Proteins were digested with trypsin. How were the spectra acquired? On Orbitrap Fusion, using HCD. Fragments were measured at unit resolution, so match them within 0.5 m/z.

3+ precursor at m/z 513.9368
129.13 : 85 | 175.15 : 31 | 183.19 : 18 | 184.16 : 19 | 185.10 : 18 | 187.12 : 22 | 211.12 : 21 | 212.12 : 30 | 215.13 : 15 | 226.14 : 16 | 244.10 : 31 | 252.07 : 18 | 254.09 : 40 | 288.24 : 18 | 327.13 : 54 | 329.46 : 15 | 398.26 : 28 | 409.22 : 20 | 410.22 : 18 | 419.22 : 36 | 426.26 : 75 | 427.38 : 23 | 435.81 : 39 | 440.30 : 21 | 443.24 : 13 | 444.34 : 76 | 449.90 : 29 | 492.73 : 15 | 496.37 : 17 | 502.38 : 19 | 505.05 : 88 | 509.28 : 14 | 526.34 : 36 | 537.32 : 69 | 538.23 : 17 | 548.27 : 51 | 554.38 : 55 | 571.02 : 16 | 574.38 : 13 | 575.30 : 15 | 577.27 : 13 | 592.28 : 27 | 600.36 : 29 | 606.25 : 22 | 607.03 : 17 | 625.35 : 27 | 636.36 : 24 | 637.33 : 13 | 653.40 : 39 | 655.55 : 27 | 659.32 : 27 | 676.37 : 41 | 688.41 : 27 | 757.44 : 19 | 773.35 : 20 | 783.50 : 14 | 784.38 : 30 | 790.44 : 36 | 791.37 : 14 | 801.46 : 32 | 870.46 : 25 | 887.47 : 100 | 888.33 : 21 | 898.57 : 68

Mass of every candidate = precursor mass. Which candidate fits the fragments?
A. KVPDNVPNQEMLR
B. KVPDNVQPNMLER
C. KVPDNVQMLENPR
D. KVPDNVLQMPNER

Candidate A: KVPDNVPNQEMLR. Matches among the b and y ions: 13 for A, 9 for B, 7 for C and 7 for D.

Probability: 99%
Fragment ions: 175.15 -> y1, 288.24 -> y2, 327.13 -> b6²⁺, 419.22 -> y3, 440.30 -> b4, 444.34 -> y7²⁺, 537.32 -> b5-NH3, 538.23 -> b5-NH3 isotope, 548.27 -> y4, 554.38 -> b5, 653.40 -> b6, 659.32 -> y5-NH3, 676.37 -> y5, 773.35 -> y6-NH3, 790.44 -> y6, 791.37 -> y6 isotope, 870.46 -> y7-NH3, 887.47 -> y7, 888.33 -> y7 isotope